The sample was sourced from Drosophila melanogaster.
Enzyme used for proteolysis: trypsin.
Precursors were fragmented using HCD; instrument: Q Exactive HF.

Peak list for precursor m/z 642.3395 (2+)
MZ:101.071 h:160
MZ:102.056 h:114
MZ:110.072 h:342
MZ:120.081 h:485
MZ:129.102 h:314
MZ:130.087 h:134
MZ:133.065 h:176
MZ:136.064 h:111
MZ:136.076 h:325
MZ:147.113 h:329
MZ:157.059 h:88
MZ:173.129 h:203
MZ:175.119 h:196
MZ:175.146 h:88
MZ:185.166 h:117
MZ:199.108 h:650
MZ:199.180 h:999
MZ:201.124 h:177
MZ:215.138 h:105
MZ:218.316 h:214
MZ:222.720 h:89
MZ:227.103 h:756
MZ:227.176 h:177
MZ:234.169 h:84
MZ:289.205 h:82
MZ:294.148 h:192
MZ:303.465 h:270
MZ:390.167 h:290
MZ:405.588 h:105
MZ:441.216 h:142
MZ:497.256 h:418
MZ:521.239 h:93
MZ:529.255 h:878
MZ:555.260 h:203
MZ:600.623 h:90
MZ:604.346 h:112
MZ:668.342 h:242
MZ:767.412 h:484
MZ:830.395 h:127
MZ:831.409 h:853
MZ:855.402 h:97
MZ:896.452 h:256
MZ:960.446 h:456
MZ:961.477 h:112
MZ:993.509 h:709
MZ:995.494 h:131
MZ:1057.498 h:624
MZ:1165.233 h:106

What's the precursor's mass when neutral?
Evaluating 2 × (m/z − 1.00728) gives 1282.664 Da.

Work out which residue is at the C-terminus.
K = lysine.

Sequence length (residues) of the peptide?
Peptide length = 10 residues.

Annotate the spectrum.
imm. E 102.06
imm. F 120.08
y1-H2O+ 129.10
y1-NH3+ 130.09
imm. Y 136.08
y1+ 147.11
int. PE-CO 199.11
a2+ 199.18
int. PE 227.10
b2+ 227.18
y2+ 294.15
int. PEY 390.17
y3+ 441.22
y8-CH4SO++ 497.26
y8++ 529.26
y4+ 555.26
y5-CH4SO+ 604.35
y5+ 668.34
y6-CH4SO+ 767.41
y6+ 831.41
y7-CH4SO+ 896.45
y7+ 960.45
y8-CH4SO+ 993.51
y8+ 1057.50

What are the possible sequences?
- LIPEYLNFM(ox)K (prob. 99%)

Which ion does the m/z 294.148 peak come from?
mz=294.148; ion=y2+; description=the last 2 residues (MK), charge 1+

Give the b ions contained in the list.
b2.